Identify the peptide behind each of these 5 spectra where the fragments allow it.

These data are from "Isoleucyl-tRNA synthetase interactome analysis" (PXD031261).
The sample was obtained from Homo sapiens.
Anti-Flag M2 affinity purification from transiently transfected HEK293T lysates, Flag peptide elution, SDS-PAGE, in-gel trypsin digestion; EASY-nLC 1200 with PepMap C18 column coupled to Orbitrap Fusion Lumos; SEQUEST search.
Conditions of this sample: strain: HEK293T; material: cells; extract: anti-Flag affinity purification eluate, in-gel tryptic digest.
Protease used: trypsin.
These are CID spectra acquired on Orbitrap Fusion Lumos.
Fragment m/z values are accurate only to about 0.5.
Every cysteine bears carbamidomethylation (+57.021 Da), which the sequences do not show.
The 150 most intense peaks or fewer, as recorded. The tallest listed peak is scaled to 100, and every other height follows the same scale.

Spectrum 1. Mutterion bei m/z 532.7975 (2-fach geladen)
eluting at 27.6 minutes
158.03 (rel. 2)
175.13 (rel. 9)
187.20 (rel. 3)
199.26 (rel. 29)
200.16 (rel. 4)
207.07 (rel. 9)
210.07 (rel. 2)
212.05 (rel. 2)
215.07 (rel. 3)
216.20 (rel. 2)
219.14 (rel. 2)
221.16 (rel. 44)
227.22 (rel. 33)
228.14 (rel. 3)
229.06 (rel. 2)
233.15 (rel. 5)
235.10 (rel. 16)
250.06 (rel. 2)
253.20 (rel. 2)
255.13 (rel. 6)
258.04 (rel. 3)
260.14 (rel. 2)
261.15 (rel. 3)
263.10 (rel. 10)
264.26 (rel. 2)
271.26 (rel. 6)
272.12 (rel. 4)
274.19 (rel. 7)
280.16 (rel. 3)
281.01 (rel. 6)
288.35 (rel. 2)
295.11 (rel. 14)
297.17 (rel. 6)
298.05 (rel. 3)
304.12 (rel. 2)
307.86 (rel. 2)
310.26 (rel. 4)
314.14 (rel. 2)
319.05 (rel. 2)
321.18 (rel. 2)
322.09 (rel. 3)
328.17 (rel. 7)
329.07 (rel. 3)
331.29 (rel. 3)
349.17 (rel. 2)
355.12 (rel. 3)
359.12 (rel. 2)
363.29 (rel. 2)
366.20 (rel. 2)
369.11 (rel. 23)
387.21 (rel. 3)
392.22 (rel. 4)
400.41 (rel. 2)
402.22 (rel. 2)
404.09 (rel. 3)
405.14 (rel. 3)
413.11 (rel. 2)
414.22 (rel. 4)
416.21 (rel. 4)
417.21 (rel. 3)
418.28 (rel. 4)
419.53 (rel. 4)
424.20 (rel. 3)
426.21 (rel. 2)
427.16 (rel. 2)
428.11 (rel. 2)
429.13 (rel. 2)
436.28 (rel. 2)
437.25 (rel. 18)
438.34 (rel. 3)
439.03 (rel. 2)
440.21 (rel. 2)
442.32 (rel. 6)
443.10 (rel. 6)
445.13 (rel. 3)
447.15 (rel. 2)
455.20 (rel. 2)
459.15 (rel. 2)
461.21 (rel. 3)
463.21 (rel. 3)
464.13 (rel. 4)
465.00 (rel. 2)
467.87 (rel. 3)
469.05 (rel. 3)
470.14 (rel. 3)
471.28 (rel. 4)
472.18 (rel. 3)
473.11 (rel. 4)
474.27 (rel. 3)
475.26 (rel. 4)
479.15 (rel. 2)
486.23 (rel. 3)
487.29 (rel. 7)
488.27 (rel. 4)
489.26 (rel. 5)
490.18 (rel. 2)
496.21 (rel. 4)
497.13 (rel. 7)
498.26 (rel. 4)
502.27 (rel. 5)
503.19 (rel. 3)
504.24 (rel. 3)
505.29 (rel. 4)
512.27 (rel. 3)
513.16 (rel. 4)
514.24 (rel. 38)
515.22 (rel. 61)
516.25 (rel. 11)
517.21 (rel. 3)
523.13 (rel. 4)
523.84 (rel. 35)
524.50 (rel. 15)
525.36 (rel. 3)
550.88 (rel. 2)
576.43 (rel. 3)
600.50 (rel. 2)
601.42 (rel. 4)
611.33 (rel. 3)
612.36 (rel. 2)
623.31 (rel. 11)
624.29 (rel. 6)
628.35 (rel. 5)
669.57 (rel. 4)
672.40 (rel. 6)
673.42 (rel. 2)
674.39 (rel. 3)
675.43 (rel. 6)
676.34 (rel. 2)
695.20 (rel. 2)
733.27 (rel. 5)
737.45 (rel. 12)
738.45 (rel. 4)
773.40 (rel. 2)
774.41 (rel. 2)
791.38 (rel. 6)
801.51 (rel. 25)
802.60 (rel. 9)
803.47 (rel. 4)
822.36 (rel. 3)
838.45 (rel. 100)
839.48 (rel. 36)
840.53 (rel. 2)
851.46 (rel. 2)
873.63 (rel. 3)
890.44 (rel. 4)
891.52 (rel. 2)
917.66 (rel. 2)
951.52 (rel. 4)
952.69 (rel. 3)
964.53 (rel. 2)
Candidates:
* ILTNWYVR (prob. 99%)
Stretches of unproven order: none
Assignments: y1 175.13 | a2 199.26 | b2 227.22 | y2 274.19 | b3-18 310.26 | b3 328.17 | y5^2+ 369.11 | y3 437.25 | y3 iso1 438.34 | b4 442.32 | precursor-18^2+ 523.84 | b5-17 611.33 | y4 623.31 | b5 628.35 | y5 737.45 | y5 iso1 738.45 | b6-18 773.40 | b6 791.38 | y6 838.45 | y6 iso1 839.48 | b7 890.44 | b7 iso1 891.52 | y7 951.52

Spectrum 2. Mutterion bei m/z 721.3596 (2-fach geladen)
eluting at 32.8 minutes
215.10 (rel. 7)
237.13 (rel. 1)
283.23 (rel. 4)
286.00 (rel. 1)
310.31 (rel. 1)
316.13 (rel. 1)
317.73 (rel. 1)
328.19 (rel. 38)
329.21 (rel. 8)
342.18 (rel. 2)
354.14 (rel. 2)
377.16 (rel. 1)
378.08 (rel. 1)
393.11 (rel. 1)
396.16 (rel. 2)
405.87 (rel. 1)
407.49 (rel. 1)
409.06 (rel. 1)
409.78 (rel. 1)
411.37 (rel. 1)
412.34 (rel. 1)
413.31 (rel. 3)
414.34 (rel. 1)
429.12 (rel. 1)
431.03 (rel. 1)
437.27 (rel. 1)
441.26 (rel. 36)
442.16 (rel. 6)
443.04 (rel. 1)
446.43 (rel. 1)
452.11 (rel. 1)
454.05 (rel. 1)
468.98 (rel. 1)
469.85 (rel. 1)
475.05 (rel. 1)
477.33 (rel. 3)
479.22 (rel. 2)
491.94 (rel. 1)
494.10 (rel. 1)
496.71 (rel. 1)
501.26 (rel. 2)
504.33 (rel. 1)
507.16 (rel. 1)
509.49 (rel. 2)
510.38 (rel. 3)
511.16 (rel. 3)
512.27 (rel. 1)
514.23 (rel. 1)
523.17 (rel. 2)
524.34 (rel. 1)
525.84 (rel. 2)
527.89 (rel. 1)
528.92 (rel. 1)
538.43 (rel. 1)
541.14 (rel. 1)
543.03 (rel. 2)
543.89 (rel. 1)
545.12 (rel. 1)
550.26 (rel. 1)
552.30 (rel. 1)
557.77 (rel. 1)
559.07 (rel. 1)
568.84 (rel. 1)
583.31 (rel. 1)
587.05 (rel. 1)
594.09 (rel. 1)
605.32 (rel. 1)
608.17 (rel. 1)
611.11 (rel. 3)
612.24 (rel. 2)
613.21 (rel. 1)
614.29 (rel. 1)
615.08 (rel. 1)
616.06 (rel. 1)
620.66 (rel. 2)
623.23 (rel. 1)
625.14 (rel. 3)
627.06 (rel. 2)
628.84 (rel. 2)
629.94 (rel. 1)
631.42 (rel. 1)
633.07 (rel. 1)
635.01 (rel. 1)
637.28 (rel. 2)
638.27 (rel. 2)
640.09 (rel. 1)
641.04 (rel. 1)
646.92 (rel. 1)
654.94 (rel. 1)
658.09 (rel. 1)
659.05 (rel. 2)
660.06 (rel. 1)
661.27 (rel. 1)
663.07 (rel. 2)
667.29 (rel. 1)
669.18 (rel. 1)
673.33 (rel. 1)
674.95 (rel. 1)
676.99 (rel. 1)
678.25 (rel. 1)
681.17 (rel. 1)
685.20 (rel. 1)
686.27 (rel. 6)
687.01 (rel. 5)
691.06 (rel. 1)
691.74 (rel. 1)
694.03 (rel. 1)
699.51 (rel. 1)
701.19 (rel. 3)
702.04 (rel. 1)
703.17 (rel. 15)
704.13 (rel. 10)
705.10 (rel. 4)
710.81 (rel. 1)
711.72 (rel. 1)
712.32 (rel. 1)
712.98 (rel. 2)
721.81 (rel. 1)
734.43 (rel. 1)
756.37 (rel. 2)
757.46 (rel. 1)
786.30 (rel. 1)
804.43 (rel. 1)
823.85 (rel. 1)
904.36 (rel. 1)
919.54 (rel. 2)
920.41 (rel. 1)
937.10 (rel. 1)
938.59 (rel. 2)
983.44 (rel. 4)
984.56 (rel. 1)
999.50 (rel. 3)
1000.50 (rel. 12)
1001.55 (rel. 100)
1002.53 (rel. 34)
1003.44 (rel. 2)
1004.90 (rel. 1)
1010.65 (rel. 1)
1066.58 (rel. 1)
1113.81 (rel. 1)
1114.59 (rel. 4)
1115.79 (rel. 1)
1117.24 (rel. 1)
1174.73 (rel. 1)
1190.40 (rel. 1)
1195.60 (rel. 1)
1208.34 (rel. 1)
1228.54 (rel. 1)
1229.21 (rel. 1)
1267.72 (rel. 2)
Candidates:
* DVLLPW[Dioxidation]YNAYR (prob. 90%)
Stretches of unproven order: D1-V2, P5-W6, N8-R11
Assignments: b2 215.10 | b3 328.19 | a4 413.31 | b4 441.26 | b4 iso1 442.16 | a5 510.38 | y4 523.17 | y5 686.27 | b6 756.37 | b6 iso1 757.46 | y7-18 983.44 | y7-18 iso1 984.56 | y7 1001.55 | y7 iso1 1002.53 | y8 1114.59

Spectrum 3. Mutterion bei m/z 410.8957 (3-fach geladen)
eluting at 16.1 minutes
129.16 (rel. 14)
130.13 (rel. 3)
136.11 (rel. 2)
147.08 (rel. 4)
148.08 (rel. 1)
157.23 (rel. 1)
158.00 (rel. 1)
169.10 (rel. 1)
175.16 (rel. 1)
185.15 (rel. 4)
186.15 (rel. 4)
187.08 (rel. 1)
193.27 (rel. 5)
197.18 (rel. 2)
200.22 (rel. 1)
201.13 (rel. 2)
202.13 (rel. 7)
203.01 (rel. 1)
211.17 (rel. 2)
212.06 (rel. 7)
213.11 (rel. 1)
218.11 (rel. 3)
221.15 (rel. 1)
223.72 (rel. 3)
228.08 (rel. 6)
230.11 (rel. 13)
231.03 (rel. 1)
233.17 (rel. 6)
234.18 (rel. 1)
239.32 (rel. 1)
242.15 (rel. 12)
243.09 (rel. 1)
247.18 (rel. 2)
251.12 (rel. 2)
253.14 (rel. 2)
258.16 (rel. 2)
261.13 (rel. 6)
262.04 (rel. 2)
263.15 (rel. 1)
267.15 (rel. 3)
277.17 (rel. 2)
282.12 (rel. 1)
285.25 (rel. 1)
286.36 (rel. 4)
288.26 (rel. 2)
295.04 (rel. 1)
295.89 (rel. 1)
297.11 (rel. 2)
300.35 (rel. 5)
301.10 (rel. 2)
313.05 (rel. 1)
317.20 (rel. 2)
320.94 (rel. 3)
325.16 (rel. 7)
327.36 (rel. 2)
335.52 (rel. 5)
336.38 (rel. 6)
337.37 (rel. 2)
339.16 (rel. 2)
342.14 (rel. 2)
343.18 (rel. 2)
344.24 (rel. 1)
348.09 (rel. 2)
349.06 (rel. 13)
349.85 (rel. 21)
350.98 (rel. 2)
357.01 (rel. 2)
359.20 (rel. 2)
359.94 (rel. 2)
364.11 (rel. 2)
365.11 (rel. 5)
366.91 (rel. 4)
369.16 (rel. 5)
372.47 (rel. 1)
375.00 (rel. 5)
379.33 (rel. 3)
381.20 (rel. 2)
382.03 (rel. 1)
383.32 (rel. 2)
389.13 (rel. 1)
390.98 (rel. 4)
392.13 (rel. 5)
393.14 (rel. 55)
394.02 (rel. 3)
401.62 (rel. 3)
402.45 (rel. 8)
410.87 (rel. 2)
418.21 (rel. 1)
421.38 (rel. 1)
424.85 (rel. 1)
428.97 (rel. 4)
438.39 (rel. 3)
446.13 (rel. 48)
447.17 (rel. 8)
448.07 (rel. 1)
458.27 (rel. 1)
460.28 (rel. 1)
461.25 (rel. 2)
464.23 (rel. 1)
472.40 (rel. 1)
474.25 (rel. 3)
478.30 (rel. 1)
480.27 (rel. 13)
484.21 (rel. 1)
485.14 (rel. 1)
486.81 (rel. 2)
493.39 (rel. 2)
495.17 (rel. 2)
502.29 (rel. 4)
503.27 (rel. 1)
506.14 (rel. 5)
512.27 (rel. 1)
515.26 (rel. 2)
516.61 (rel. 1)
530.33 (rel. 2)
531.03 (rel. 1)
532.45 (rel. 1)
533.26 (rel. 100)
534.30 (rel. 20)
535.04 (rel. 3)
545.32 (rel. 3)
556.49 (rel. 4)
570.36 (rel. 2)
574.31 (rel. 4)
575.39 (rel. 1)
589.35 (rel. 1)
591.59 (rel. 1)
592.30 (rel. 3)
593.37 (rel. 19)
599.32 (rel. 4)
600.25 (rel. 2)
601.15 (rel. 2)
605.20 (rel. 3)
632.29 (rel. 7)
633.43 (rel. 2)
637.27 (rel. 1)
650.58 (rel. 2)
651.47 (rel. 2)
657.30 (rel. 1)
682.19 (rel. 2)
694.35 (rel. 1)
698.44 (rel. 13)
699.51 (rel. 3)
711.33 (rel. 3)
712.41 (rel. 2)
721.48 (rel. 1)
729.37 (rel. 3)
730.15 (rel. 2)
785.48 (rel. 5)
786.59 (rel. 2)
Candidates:
* LKPYPVSPSDK (prob. 99%)
Stretches of unproven order: L1-K2, S9-D10
Assignments: y1-18 129.16 | y1 147.08 | b2 242.15 | b3 339.16 | y3 349.06 | b6^2+ 349.85 | b7^2+ 393.14 | y4 446.13 | y4 iso1 447.17 | b4 502.29 | b4 iso1 503.27 | y5 533.26 | y5 iso1 534.30 | b5 599.32 | b5 iso1 600.25 | y6 632.29 | y6 iso1 633.43 | b6 698.44 | b6 iso1 699.51 | y7 729.37 | b7 785.48 | b7 iso1 786.59

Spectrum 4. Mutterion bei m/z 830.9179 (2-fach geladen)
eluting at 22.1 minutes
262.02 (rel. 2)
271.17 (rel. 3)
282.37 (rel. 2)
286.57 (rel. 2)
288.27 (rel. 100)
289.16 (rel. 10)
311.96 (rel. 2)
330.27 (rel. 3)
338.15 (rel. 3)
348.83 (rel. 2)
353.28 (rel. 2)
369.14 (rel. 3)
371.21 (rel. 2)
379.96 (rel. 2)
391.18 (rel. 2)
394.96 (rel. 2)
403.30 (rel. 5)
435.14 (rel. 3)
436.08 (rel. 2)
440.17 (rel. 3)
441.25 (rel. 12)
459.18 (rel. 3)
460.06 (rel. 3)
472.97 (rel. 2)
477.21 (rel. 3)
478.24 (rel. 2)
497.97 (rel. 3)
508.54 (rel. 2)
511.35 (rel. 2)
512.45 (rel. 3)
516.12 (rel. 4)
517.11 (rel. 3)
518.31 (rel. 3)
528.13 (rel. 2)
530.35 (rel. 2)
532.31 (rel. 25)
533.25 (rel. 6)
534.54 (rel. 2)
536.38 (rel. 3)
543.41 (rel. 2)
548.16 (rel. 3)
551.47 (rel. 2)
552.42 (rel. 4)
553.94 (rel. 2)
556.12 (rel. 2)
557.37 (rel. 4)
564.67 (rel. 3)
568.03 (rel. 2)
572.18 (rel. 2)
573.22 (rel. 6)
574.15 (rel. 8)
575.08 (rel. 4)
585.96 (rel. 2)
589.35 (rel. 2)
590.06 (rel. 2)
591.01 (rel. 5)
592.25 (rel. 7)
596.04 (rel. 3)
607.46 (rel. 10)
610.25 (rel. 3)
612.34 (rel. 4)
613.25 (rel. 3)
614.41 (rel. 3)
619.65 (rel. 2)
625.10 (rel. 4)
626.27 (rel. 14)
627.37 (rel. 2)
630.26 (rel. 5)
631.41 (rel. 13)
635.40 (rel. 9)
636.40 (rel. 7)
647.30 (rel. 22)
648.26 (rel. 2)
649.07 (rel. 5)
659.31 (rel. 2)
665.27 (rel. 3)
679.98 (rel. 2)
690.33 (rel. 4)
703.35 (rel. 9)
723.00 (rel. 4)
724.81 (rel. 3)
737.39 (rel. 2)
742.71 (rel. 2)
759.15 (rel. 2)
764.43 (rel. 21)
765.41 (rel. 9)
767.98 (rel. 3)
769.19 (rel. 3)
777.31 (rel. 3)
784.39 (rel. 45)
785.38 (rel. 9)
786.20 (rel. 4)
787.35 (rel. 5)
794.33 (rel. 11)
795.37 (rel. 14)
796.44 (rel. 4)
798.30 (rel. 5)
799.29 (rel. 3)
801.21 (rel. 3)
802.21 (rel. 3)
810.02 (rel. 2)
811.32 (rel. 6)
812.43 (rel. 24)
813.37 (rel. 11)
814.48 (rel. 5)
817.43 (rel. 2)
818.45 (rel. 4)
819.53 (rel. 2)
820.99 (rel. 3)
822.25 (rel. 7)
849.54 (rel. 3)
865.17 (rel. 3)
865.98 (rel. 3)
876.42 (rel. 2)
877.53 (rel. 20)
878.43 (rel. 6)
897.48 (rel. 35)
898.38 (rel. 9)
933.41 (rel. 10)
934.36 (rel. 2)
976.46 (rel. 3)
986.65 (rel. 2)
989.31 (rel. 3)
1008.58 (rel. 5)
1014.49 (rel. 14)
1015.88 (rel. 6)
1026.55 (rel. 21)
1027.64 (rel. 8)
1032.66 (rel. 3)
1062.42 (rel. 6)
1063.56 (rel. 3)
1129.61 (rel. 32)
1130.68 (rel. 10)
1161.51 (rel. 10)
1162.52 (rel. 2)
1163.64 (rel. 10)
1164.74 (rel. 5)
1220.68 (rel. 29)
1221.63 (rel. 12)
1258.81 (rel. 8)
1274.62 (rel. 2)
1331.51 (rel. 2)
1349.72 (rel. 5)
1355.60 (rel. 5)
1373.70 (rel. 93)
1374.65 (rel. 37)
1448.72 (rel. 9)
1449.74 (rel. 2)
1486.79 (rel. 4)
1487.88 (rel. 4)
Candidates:
* IVVEGHELHDEDIR (prob. 99%)
Stretches of unproven order: I1-V2
Assignments: y2-17 271.17 | y2 288.27 | y3 403.30 | b4 441.25 | y4 532.31 | y4 iso1 533.25 | a6 607.46 | b6 635.40 | y5 647.30 | y5 iso1 648.26 | b7 764.43 | b7 iso1 765.41 | y6 784.39 | y6 iso1 785.38 | b8 877.53 | b8 iso1 878.43 | y7 897.48 | y7 iso1 898.38 | y8-18 1008.58 | b9 1014.49 | y8 1026.55 | y8 iso1 1027.64 | b10 1129.61 | b10 iso1 1130.68 | y9 1163.64 | y9 iso1 1164.74 | y10 1220.68 | y10 iso1 1221.63 | y11 1349.72 | b12-18 1355.60 | b12 1373.70 | b12 iso1 1374.65 | y12 1448.72 | y12 iso1 1449.74 | b13 1486.79 | b13 iso1 1487.88

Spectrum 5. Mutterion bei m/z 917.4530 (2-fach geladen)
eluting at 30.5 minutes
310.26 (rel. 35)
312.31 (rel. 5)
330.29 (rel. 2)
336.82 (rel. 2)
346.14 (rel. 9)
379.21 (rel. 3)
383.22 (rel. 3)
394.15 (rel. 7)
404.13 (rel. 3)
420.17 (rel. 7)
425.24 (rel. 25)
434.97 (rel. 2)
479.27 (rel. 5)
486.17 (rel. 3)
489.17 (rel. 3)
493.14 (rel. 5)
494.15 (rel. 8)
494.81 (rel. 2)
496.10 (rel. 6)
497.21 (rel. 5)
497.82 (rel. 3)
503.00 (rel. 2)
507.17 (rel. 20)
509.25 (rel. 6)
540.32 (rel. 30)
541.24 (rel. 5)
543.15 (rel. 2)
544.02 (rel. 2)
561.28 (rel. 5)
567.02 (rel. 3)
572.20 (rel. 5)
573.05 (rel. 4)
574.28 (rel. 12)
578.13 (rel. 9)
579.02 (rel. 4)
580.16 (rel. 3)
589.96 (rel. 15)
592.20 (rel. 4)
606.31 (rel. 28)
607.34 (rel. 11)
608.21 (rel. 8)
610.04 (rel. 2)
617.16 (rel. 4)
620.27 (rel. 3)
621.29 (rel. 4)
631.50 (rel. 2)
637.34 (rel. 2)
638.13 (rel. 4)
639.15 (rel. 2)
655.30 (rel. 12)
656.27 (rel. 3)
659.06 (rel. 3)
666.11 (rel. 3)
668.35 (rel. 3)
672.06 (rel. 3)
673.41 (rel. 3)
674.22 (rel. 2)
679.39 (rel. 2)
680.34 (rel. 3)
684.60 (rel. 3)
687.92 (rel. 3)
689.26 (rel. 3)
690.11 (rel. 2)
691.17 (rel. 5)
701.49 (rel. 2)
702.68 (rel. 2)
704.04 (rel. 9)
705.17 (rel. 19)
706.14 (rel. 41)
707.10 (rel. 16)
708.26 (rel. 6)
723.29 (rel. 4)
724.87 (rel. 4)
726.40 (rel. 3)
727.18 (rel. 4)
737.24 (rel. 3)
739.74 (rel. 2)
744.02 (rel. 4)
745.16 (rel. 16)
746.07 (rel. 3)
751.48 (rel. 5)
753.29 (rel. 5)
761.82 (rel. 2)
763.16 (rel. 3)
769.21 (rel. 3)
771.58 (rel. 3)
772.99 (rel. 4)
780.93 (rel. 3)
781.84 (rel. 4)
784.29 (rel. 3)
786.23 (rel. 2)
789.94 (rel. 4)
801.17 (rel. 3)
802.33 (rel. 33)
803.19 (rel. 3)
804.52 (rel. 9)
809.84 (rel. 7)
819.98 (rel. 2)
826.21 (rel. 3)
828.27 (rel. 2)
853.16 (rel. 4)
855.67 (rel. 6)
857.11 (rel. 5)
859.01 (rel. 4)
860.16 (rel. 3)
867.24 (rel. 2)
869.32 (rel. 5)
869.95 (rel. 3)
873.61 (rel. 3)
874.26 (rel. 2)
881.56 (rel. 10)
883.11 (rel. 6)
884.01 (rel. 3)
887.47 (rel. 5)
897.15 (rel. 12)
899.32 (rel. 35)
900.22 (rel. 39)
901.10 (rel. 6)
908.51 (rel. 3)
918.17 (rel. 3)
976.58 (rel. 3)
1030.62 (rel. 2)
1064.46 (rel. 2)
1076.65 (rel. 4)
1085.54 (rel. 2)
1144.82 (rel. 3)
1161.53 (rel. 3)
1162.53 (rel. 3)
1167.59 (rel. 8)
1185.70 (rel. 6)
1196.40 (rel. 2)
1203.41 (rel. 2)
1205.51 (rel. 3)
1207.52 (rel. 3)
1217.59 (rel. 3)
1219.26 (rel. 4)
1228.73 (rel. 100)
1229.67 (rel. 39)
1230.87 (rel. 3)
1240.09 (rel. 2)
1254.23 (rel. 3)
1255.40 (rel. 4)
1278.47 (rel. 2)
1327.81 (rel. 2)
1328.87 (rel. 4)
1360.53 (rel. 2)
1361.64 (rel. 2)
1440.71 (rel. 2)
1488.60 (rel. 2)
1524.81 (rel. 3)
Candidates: none found